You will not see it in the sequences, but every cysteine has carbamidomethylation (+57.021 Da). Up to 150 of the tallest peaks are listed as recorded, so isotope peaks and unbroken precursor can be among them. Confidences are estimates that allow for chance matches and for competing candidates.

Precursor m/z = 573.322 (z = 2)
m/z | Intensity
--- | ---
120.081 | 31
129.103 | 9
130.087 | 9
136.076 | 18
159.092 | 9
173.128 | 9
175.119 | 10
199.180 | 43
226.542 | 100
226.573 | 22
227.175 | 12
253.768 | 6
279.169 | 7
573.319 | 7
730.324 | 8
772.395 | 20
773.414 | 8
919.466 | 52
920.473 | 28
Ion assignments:
- y1 +R, 175.119
- y6, 772.395
- y7 +F, 919.466
- b2 +LI, 227.175
- a2, 199.180
- parent^2+, 573.319
- Imm-F, 120.081
- Imm-Y, 136.076
- y7 M+1, 920.473
Assignment: LIFSYVFTR
Probability: 90%
Formula: C57H84N12O13 | Calculated monoisotopic mass: 1144.6281 Da | Matched intensity: 54% | Bonds covered: 3 of 8 | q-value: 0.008 | From protein: Ras-GAP domain-containing protein (FOMPIDRAFT_149416, S8FR93) | Position in protein: 1284-1292 | Stretches of unproven order: S4-T8

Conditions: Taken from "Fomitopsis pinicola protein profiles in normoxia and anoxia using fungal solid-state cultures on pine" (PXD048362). The sample was sourced from Fomitopsis pinicola. The proteins were cleaved with trypsin. Mass spectrometer: Orbitrap Exploris 480.